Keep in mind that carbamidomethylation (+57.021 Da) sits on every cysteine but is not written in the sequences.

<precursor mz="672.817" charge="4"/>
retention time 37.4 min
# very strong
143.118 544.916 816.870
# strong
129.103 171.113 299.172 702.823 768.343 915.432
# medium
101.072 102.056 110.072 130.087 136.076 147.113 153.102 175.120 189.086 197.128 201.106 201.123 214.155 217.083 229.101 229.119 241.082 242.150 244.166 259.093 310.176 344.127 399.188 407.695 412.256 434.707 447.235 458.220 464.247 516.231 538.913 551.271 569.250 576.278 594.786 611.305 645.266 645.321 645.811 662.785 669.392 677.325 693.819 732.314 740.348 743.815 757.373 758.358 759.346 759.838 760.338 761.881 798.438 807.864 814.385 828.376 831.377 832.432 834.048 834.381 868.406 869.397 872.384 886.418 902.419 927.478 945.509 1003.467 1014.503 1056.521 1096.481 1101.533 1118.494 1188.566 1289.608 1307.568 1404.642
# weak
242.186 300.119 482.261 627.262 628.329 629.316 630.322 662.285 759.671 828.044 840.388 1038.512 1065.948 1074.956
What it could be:
  AVQLKEEEEPMDTSSVTHTEHYK (confidence 99%)
Modified residues: none
Formula: C114H178N30O43S
Calculated monoisotopic mass: 2687.2385 Da
Share of listed intensity explained: 73%
From protein: Heterogeneous nuclear ribonucleoprotein R (HNRNPR, O43390)
Residues: 9-31
Organism: Homo sapiens
Measured neutral mass: 2687.239 Da
Order not fixed by the main ion series: A1-V2
Annotation: {"147.113": "y1+", "310.176": "y2+", "447.235": "y3+", "576.278": "y4+", "677.325": "y5+", "814.385": "y6+", "407.695": "y6++", "915.432": "y7+", "458.220": "y7++", "1014.503": "y8+", "1101.533": "y9+", "551.271": "y9++", "1188.566": "y10+", "594.786": "y10++", "1289.608": "y11+", "1404.642": "y12+", "702.823": "y12++", "768.343": "y13++", "816.870": "y14++", "544.916": "y14+++", "1074.956": "y18++", "759.671": "y19+++", "171.113": "b2+", "299.172": "b3+", "412.256": "b4+", "669.392": "b6+", "798.438": "b7+", "927.478": "b8+", "464.247": "b8++", "1056.521": "b9+", "129.103": "y1-H2O+", "130.087": "y1-NH3+", "693.819": "y12-H2O++", "759.346": "y13-H2O++", "759.838": "y13-NH3++", "807.864": "y14-H2O++", "872.384": "y15-H2O++", "1065.948": "y18-H2O++", "153.102": "b2-H2O+", "1038.512": "b9-H2O+", "143.118": "a2+", "189.086": "TS internal", "201.106": "PM-CO internal", "201.123": "VT internal", "214.155": "QL-CO internal", "217.083": "DT internal", "229.101": "PM internal", "241.082": "EE-H2O internal", "242.150": "QL internal", "242.186": "LK internal", "259.093": "EE internal", "344.127": "PMD internal", "516.231": "KEEE internal", "101.072": "Q immonium", "102.056": "E immonium", "110.072": "H immonium", "136.076": "Y immonium", "760.338": "y13-NH3++ isotope"}

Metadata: Sample: Homo sapiens. Recorded for this sample: material: bladder tissue; method: LC-MS/MS, Q Exactive HF. Fragmentation method: HCD.